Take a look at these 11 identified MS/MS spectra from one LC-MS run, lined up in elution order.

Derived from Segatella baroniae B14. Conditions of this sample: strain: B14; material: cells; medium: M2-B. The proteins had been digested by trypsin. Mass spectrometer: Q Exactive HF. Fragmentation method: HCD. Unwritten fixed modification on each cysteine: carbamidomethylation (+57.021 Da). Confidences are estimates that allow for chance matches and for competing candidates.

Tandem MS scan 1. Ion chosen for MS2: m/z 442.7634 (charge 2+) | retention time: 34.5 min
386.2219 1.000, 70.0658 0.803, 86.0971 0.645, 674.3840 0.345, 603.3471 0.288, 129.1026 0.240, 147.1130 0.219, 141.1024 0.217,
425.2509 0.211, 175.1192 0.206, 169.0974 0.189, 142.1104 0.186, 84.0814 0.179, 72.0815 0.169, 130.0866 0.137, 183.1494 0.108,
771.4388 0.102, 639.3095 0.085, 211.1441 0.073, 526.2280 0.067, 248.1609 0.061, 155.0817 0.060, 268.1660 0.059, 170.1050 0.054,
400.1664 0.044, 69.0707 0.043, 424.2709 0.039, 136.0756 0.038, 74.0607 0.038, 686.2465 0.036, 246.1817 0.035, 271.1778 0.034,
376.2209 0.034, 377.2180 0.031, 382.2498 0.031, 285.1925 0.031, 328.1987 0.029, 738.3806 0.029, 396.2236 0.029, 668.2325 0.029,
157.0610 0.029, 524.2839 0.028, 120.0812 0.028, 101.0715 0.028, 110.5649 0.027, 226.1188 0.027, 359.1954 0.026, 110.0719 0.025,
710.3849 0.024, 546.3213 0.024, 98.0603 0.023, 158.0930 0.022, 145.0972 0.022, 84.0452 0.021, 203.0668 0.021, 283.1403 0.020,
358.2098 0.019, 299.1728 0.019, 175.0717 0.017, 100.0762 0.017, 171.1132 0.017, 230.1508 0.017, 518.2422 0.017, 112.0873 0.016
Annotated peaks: 70.0658 [imm P] | 74.0607 [imm T] | 84.0452 [imm Q-NH3] | 84.0814 [imm K-NH3] | 86.0971 [imm L/I] | 101.0715 [imm Q] | 129.1026 [y(1)-H2O] | 130.0866 [y(1)-NH3] | 141.1024 [internal PA-CO] | 147.1130 [y(1)] | 169.0974 [internal PA] | 171.1132 [internal GL] | 183.1494 [a(2)] | 211.1441 [b(2)] | 226.1188 [internal PAG] | 230.1508 [y(2)-H2O] | 248.1609 [y(2)] | 283.1403 [internal PAGG] | 299.1728 [internal GLQ] | 358.2098 [y(3)-H2O] | 359.1954 [y(3)-NH3] | 376.2209 [y(3)] | 377.2180 [y(8)-H2O++] | 386.2219 [y(8)++] | 396.2236 [b(5)] | 524.2839 [internal PAGGLQ] | 546.3213 [y(5)] | 603.3471 [y(6)] | 674.3840 [y(7)] | 771.4388 [y(8)]
Proposed sequence: IPAGGLQTK
How sure: 99%
Chemical formula: C39H69N11O12
Share of listed intensity explained: 73%
Bond coverage: 8 of 8
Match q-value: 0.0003

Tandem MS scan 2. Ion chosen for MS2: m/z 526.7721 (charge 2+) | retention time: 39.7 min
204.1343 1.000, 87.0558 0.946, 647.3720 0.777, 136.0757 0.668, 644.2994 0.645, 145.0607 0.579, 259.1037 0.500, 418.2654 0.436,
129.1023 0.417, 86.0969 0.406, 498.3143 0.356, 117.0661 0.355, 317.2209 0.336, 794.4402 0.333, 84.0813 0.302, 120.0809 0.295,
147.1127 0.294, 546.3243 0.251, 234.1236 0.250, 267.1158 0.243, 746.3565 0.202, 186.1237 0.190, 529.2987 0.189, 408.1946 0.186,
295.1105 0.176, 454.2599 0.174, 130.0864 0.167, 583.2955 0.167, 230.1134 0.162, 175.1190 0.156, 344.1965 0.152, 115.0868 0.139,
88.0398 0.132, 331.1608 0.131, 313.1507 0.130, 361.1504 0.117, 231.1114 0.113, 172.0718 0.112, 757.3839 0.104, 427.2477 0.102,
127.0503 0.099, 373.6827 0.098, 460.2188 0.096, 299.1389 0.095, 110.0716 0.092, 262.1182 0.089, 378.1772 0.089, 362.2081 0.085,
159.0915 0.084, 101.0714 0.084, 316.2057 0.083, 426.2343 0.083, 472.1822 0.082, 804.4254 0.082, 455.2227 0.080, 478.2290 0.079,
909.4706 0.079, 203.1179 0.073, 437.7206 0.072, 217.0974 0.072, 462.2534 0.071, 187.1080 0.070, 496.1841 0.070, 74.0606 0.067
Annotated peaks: 74.0606 [imm T] | 84.0813 [imm K-NH3] | 86.0969 [imm L/I] | 87.0558 [imm N] | 101.0714 [imm Q] | 117.0661 [a(2)] | 120.0809 [imm F] | 127.0503 [b(2)-H2O] | 129.1023 [y(1)-H2O] | 130.0864 [y(1)-NH3] | 145.0607 [b(2)] | 147.1127 [y(1)] | 172.0718 [internal GN] | 186.1237 [y(2)-H2O] | 187.1080 [y(2)-NH3] | 204.1343 [y(2)] | 230.1134 [internal TQ] | 231.1114 [a(3)] | 234.1236 [internal NF-CO] | 259.1037 [b(3)] | 262.1182 [internal NF] | 313.1507 [internal TQT-H2O] | 317.2209 [y(3)] | 331.1608 [internal TQT] | 418.2654 [y(4)] | 478.2290 [internal FTQT] | 529.2987 [y(5)-NH3] | 546.3243 [y(5)] | 647.3720 [y(6)] | 794.4402 [y(7)]
Proposed sequence: SGNFTQTIGK
How sure: 99%
Chemical formula: C45H73N13O16
Share of listed intensity explained: 64%
Bond coverage: 8 of 9
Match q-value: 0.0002

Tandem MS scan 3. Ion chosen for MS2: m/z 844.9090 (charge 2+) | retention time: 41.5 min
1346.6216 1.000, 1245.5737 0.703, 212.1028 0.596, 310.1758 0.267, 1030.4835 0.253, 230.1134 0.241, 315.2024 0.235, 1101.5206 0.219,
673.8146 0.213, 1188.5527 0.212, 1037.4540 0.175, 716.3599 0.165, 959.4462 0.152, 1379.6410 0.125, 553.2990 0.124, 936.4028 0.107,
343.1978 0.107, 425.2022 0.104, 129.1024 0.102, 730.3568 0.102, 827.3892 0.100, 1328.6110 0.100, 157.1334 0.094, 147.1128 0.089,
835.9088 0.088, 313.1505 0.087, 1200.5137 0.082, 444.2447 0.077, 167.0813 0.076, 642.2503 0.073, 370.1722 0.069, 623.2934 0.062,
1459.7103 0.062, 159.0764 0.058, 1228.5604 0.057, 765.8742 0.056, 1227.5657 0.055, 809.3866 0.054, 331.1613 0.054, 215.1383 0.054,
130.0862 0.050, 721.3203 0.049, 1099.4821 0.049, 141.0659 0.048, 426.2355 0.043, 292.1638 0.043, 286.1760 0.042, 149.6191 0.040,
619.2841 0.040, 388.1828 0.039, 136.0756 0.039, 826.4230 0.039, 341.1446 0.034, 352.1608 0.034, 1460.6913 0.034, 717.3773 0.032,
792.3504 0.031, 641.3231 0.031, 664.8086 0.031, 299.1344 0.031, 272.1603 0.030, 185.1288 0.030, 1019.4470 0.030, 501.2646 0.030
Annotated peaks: 129.1024 [y(1)-H2O] | 130.0862 [y(1)-NH3] | 136.0756 [imm Y] | 141.0659 [b(2)-H2O] | 147.1128 [y(1)] | 157.1334 [internal AI-CO] | 159.0764 [b(2)] | 185.1288 [internal AI] | 212.1028 [b(3)-H2O] | 215.1383 [internal IT] | 230.1134 [b(3)] | 272.1603 [internal SAI] | 286.1760 [internal AIT] | 292.1638 [y(2)-H2O] | 310.1758 [y(2)] | 315.2024 [a(4)] | 343.1978 [b(4)] | 425.2022 [y(3)] | 426.2355 [b(5)-H2O] | 444.2447 [b(5)] | 501.2646 [b(6)] | 553.2990 [y(4)] | 623.2934 [y(11)++] | 641.3231 [b(8)-H2O] | 664.8086 [y(12)-H2O++] | 673.8146 [y(12)++] | 716.3599 [y(5)] | 730.3568 [y(13)++] | 765.8742 [y(14)++] | 809.3866 [y(15)++] | 827.3892 [b(10)-NH3] | 835.9088 [parent-H2O++] | 959.4462 [y(7)] | 1030.4835 [y(8)] | 1101.5206 [y(9)] | 1188.5527 [y(10)] | 1227.5657 [y(11)-H2O] | 1228.5604 [y(11)-H2O isotope] | 1245.5737 [y(11)] | 1328.6110 [y(12)-H2O] | 1346.6216 [y(12)] | 1379.6410 [b(14)] | 1459.7103 [y(13)]
Proposed sequence: ASAITGSAANEYKDYK
How sure: 99%
Chemical formula: C73H113N19O27
Share of listed intensity explained: 84%
Bond coverage: 14 of 15
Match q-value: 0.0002

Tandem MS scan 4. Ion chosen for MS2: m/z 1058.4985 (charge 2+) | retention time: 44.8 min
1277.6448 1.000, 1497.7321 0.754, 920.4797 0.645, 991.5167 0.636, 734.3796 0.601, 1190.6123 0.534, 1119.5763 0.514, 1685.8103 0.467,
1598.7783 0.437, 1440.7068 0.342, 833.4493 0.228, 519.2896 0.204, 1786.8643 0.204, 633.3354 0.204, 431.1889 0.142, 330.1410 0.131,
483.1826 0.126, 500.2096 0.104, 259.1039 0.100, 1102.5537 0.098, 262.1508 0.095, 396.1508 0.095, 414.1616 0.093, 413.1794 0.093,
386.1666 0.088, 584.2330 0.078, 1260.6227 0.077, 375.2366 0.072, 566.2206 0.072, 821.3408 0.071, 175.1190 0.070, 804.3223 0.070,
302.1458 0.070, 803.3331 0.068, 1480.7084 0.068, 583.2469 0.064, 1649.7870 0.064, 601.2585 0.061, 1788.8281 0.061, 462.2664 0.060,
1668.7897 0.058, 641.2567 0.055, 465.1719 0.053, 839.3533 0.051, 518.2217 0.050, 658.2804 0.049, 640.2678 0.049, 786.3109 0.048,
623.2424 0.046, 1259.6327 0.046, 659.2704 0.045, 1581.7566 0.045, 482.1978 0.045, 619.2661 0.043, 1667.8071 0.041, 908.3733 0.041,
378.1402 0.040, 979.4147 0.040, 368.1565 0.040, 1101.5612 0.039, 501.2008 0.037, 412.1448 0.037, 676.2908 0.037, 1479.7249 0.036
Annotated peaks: 175.1190 [y(1)] | 259.1039 [b(3)] | 262.1508 [y(2)] | 302.1458 [a(4)] | 330.1410 [b(4)] | 375.2366 [y(3)] | 413.1794 [b(5)-H2O] | 414.1616 [b(5)-NH3] | 431.1889 [b(5)] | 462.2664 [y(4)] | 500.2096 [b(6)-H2O] | 518.2217 [b(6)] | 519.2896 [y(5)] | 601.2585 [b(7)-H2O] | 619.2661 [b(7)] | 633.3354 [y(6)] | 658.2804 [b(8)-H2O] | 676.2908 [b(8)] | 734.3796 [y(7)] | 821.3408 [b(9)-H2O] | 833.4493 [y(8)] | 839.3533 [b(9)] | 908.3733 [b(10)-H2O] | 920.4797 [y(9)] | 979.4147 [b(11)-H2O] | 991.5167 [y(10)] | 1101.5612 [y(11)-H2O] | 1102.5537 [y(11)-NH3] | 1119.5763 [y(11)] | 1190.6123 [y(12)] | 1259.6327 [y(13)-H2O] | 1260.6227 [y(13)-NH3] | 1277.6448 [y(13)] | 1440.7068 [y(14)] | 1479.7249 [y(15)-H2O] | 1480.7084 [y(15)-NH3] | 1497.7321 [y(15)] | 1581.7566 [y(16)-NH3] | 1598.7783 [y(16)] | 1667.8071 [y(17)-H2O] | 1668.7897 [y(17)-NH3] | 1685.8103 [y(17)] | 1786.8643 [y(18)]
Proposed sequence: GSNATSTGYSAQASVTNGSLSR
How sure: 99%
Chemical formula: C84H138N28O36
Share of listed intensity explained: 87%
Bond coverage: 19 of 21
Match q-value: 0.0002

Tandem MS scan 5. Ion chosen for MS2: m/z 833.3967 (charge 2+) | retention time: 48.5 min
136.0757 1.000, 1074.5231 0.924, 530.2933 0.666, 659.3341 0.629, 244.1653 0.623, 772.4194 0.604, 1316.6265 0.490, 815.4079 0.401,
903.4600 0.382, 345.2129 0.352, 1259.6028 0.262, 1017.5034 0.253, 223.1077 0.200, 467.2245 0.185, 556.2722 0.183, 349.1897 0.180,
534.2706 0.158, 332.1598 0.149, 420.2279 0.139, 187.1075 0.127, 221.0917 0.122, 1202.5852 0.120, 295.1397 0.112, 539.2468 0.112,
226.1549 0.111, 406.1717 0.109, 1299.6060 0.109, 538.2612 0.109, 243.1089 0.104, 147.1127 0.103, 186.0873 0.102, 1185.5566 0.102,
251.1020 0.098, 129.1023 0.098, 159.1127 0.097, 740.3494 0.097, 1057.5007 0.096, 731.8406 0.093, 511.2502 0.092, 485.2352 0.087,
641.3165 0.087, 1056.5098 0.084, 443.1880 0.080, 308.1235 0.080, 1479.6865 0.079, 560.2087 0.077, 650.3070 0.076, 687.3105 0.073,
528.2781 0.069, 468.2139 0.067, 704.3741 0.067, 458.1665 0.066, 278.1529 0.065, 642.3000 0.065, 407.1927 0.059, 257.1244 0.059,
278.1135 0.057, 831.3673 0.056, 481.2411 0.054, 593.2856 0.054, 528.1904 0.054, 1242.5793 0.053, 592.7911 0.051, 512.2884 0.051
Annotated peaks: 129.1023 [y(1)-H2O] | 136.0757 [imm Y] | 147.1127 [y(1)] | 159.1127 [a(2)] | 186.0873 [internal GQ] | 187.1075 [b(2)] | 221.0917 [internal YG] | 223.1077 [internal SY-CO] | 226.1549 [y(2)-H2O] | 243.1089 [internal GGQ] | 244.1653 [y(2)] | 251.1020 [internal SY] | 278.1135 [internal YGG] | 308.1235 [internal SYG] | 332.1598 [b(3)-H2O] | 345.2129 [y(3)] | 406.1717 [internal YGGQ] | 407.1927 [b(4)] | 530.2933 [y(5)] | 592.7911 [y(11)-H2O++] | 593.2856 [y(11)-NH3++] | 650.3070 [y(13)-NH3++] | 659.3341 [y(6)] | 731.8406 [y(14)-NH3++] | 740.3494 [y(14)++] | 772.4194 [y(7)] | 903.4600 [y(8)] | 1017.5034 [y(9)] | 1056.5098 [y(10)-H2O] | 1057.5007 [y(10)-NH3] | 1074.5231 [y(10)] | 1185.5566 [y(11)-NH3] | 1202.5852 [y(11)] | 1242.5793 [y(12)-NH3] | 1259.6028 [y(12)] | 1299.6060 [y(13)-NH3] | 1316.6265 [y(13)] | 1479.6865 [y(14)]
Proposed sequence: VSYGGQGNMLEGQTPK
How sure: 99%
Chemical formula: C70H112N20O25S
Share of listed intensity explained: 76%
Bond coverage: 13 of 15
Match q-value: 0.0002

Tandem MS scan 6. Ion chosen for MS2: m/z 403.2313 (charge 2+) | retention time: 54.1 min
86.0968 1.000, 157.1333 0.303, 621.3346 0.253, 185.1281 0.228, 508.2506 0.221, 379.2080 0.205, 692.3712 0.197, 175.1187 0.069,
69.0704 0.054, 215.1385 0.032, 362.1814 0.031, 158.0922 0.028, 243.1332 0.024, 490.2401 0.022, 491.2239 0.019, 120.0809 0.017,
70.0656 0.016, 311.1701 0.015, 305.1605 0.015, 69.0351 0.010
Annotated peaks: 86.0968 [imm L/I] | 120.0809 [imm F] | 157.1333 [a(2)] | 158.0922 [y(1)-NH3] | 175.1187 [y(1)] | 185.1281 [b(2)] | 215.1385 [internal IE-CO] | 243.1332 [internal IE] | 305.1605 [y(2)-NH3] | 311.1701 [y(5)++] | 362.1814 [y(3)-NH3] | 379.2080 [y(3)] | 490.2401 [y(4)-H2O] | 491.2239 [y(4)-NH3] | 508.2506 [y(4)] | 621.3346 [y(5)] | 692.3712 [y(6)]
Proposed sequence: IAIEGFR
How sure: 99%
Chemical formula: C37H60N10O10
Share of listed intensity explained: 97%
Bond coverage: 5 of 6
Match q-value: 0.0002

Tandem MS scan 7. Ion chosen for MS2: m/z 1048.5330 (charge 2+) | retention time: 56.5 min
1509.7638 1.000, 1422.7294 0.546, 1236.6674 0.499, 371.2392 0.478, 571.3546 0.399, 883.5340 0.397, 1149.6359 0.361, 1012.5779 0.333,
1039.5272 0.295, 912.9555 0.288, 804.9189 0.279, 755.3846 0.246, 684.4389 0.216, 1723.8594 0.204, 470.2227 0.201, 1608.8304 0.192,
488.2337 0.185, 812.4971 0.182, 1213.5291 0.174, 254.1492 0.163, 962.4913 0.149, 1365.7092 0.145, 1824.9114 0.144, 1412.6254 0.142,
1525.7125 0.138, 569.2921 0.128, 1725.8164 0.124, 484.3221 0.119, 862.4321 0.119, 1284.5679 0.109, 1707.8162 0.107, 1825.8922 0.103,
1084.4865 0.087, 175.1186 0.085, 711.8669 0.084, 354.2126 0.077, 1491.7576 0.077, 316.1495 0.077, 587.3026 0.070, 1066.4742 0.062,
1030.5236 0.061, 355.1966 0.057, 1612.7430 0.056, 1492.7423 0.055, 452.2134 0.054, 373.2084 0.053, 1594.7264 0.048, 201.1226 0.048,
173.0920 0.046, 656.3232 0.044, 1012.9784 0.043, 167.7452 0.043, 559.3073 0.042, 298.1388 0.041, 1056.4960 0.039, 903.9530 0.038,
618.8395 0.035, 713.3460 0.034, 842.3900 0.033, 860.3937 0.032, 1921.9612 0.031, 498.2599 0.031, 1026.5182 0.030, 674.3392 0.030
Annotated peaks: 173.0920 [b(2)] | 175.1186 [y(1)] | 201.1226 [internal TV] | 254.1492 [b(3)-H2O] | 298.1388 [internal VTD-H2O] | 316.1495 [internal VTD] | 354.2126 [y(3)-NH3] | 355.1966 [b(4)-H2O] | 371.2392 [y(3)] | 373.2084 [b(4)] | 470.2227 [b(5)-H2O] | 484.3221 [y(4)] | 488.2337 [b(5)] | 559.3073 [a(6)] | 569.2921 [b(6)-H2O] | 571.3546 [y(5)] | 587.3026 [b(6)] | 618.8395 [y(11)++] | 656.3232 [b(7)-H2O] | 674.3392 [b(7)] | 684.4389 [y(6)] | 711.8669 [y(13)++] | 713.3460 [b(8)-H2O] | 755.3846 [y(14)++] | 804.9189 [y(15)++] | 812.4971 [y(7)] | 842.3900 [b(9)-H2O] | 860.3937 [b(9)] | 862.4321 [y(16)++] | 883.5340 [y(8)] | 903.9530 [y(17)-H2O++] | 912.9555 [y(17)++] | 962.4913 [y(18)++] | 1012.5779 [y(9)] | 1039.5272 [parent-H2O++] | 1056.4960 [a(11)] | 1066.4742 [b(11)-H2O] | 1084.4865 [b(11)] | 1149.6359 [y(10)] | 1213.5291 [b(12)] | 1236.6674 [y(11)] | 1284.5679 [b(13)] | 1365.7092 [y(12)] | 1412.6254 [b(14)] | 1422.7294 [y(13)] | 1491.7576 [y(14)-H2O] | 1492.7423 [y(14)-NH3] | 1509.7638 [y(14)] | 1525.7125 [b(15)] | 1594.7264 [b(16)-H2O] | 1608.8304 [y(15)] | 1612.7430 [b(16)] | 1707.8162 [b(17)-H2O] | 1723.8594 [y(16)] | 1725.8164 [b(17)] | 1824.9114 [y(17)] | 1921.9612 [b(19)]
Proposed sequence: ATVTDVSGESHEAQISLPVR
How sure: 99%
Chemical formula: C88H146N26O33
Share of listed intensity explained: 96%
Bond coverage: 17 of 19
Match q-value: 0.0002

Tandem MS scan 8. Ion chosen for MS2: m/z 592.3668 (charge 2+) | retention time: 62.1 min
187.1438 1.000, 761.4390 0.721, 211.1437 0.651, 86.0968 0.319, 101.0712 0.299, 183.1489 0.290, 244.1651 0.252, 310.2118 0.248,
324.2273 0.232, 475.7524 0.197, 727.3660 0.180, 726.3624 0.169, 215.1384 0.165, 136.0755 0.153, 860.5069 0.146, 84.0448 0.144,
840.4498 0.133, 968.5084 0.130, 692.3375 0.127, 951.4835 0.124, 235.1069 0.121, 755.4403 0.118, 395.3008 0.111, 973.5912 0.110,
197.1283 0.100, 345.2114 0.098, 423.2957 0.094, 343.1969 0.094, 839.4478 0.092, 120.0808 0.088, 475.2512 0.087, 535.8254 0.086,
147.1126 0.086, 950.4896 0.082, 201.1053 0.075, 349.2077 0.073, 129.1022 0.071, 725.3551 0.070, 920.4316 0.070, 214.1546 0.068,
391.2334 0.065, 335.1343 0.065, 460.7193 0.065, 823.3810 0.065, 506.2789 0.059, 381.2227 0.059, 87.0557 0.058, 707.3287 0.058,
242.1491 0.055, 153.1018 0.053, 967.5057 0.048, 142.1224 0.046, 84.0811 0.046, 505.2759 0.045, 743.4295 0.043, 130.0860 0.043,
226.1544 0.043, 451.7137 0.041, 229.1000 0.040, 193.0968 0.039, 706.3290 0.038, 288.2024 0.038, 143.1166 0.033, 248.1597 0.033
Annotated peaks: 84.0811 [imm K-NH3] | 86.0968 [imm L/I] | 129.1022 [y(1)-H2O] | 130.0860 [y(1)-NH3] | 147.1126 [y(1)] | 183.1489 [a(2)] | 211.1437 [b(2)] | 248.1597 [y(2)] | 310.2118 [internal PLV] | 324.2273 [b(3)] | 349.2077 [y(3)] | 381.2227 [y(7)++] | 395.3008 [a(4)] | 423.2957 [b(4)] | 535.8254 [y(10)++] | 743.4295 [y(7)-H2O] | 761.4390 [y(7)] | 860.5069 [y(8)] | 973.5912 [y(9)]
Proposed sequence: LPLVPTTITTK
How sure: 99%
Chemical formula: C55H98N12O16
Share of listed intensity explained: 40%
Bond coverage: 7 of 10
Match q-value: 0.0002
Probably mixed in: TIQLGYNFPK/2 at m/z 590.82, with 215.1384 [b(2)] | 244.1651 [y(2)] | 343.1969 [b(3)] | 391.2334 [y(3)] | 505.2759 [y(4)] | 725.3551 [y(6)]

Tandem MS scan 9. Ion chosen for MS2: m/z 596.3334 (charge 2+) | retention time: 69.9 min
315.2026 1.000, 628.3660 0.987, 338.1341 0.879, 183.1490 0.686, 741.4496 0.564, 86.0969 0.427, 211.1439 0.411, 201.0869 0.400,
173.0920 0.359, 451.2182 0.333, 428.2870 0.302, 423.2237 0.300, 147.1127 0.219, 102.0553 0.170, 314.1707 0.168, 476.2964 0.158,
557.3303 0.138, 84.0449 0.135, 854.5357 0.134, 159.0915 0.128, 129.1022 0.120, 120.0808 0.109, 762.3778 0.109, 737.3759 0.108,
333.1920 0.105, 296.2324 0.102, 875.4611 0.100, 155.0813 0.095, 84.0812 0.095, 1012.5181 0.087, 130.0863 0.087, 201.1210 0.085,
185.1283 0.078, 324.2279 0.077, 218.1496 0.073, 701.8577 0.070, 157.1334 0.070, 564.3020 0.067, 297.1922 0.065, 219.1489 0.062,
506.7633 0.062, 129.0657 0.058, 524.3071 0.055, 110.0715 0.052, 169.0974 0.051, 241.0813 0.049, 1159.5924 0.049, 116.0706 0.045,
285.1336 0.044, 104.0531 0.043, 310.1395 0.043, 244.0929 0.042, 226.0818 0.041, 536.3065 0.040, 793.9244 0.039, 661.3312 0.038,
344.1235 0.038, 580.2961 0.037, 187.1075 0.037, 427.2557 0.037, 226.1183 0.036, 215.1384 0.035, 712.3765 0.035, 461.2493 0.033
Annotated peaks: 84.0449 [a(1)] | 84.0812 [imm K-NH3] | 86.0969 [imm L/I] | 102.0553 [imm E] | 129.1022 [y(1)-H2O] | 130.0863 [y(1)-NH3] | 147.1127 [y(1)] | 157.1334 [internal IA-CO] | 169.0974 [internal PA] | 183.1490 [internal PL-CO] | 185.1283 [internal IA] | 201.1210 [y(2)-NH3] | 211.1439 [internal PL] | 218.1496 [y(2)] | 241.0813 [b(2)] | 297.1922 [y(3)-H2O] | 310.1395 [a(3)] | 315.2026 [y(3)] | 324.2279 [internal PLI] | 338.1341 [b(3)] | 423.2237 [a(4)] | 427.2557 [internal LIAE] | 428.2870 [y(4)] | 451.2182 [b(4)] | 476.2964 [y(9)++] | 524.3071 [internal PLIAE] | 536.3065 [a(5)] | 557.3303 [y(5)] | 564.3020 [b(5)] | 628.3660 [y(6)] | 741.4496 [y(7)] | 854.5357 [y(8)]
Proposed sequence: [Gln->pyro-Glu]-QEPLIAELPAK
How sure: 99%
Chemical formula: C55H90N12O17
Share of listed intensity explained: 74%
Bond coverage: 9 of 10
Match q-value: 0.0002
Probably mixed in: AELAGSVFHLTAEQWK/3 at m/z 596.31, with 201.0869 [b(2)] | 314.1707 [b(3)] | 333.1920 [y(2)] | 461.2493 [y(3)] | 661.3312 [y(5)] | 762.3778 [y(6)] | 875.4611 [y(7)] | 1012.5181 [y(8)] | 1159.5924 [y(9)]

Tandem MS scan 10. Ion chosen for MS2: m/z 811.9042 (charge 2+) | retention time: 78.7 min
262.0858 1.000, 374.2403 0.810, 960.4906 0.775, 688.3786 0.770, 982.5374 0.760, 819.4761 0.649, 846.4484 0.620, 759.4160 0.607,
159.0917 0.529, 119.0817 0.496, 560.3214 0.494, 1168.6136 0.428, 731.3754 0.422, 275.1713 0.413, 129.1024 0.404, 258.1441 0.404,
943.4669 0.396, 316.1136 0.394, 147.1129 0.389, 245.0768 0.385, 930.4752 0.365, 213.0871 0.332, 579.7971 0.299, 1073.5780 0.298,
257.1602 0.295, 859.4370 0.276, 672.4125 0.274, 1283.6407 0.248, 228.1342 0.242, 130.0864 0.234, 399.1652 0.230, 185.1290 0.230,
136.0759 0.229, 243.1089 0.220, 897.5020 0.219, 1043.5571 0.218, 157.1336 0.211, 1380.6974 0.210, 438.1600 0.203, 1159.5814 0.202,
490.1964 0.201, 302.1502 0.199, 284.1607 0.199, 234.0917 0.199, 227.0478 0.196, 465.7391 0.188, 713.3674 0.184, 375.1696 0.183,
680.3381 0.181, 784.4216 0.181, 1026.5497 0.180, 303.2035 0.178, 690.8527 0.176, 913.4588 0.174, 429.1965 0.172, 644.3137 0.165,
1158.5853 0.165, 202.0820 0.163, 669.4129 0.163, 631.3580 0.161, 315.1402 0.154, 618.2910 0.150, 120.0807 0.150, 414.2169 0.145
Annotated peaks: 120.0807 [imm F] | 129.1024 [y(1)-H2O] | 130.0864 [y(1)-NH3] | 136.0759 [imm Y] | 147.1129 [y(1)] | 159.0917 [imm W] | 228.1342 [internal AGV] | 243.1089 [b(3)] | 303.2035 [y(3)] | 374.2403 [y(4)] | 399.1652 [internal PDW] | 438.1600 [b(5)-NH3] | 690.8527 [y(12)++] | 819.4761 [y(8)] | 982.5374 [y(9)] | 1168.6136 [y(10)] | 1283.6407 [y(11)] | 1380.6974 [y(12)]
Proposed sequence: AGNPDWYFNALAGVK
How sure: 99%
Chemical formula: C76H107N19O21
Share of listed intensity explained: 31%
Bond coverage: 8 of 14
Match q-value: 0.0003
Probably mixed in: TCIDKIQALDEALNSAGAWVQK/3 at m/z 811.08, with 262.0858 [b(2)] | 275.1713 [y(2)] | 375.1696 [b(3)] | 490.1964 [b(4)] | 560.3214 [y(4)] | 618.2910 [b(5)] | 631.3580 [y(5)] | 688.3786 [y(6)] | 731.3754 [b(6)] | 759.4160 [y(7)] | 846.4484 [y(8)] | 859.4370 [b(7)] | 930.4752 [b(8)] | 960.4906 [y(9)] | 1043.5571 [b(9)] | 1073.5780 [y(10)] | 1158.5853 [b(10)]

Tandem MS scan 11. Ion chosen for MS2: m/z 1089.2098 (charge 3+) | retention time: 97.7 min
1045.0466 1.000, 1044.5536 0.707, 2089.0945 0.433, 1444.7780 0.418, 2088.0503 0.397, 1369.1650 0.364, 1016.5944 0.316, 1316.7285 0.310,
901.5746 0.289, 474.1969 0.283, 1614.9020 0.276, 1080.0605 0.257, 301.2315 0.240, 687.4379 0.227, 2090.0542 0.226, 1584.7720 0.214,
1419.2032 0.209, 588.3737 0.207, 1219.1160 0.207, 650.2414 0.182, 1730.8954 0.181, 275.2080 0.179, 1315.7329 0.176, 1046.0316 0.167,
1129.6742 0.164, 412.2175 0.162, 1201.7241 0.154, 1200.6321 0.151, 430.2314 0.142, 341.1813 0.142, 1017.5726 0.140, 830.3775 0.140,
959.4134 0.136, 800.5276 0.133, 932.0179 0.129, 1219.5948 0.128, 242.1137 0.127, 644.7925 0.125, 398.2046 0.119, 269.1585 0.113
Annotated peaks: 275.2080 [y(2)] | 341.1813 [b(4)-H2O] | 412.2175 [b(5)-H2O] | 430.2314 [b(5)] | 474.1969 [internal PNFD] | 588.3737 [y(5)] | 687.4379 [y(6)] | 800.5276 [y(7)] | 830.3775 [b(9)] | 901.5746 [y(8)] | 1016.5944 [y(9)] | 1044.5536 [y(19)++] | 1045.0466 [y(19)++ isotope] | 1080.0605 [y(20)++] | 1129.6742 [y(10)] | 1315.7329 [y(12)] | 1369.1650 [y(26)++] | 1444.7780 [y(13)] | 1614.9020 [y(15)] | 2088.0503 [y(19)]
Proposed sequence: GLSTAVGDEGGYAPNFDGIEDALDTIVEAIKK
How sure: 90%
Chemical formula: C143H225N35O52
Share of listed intensity explained: 62%
Bond coverage: 15 of 31
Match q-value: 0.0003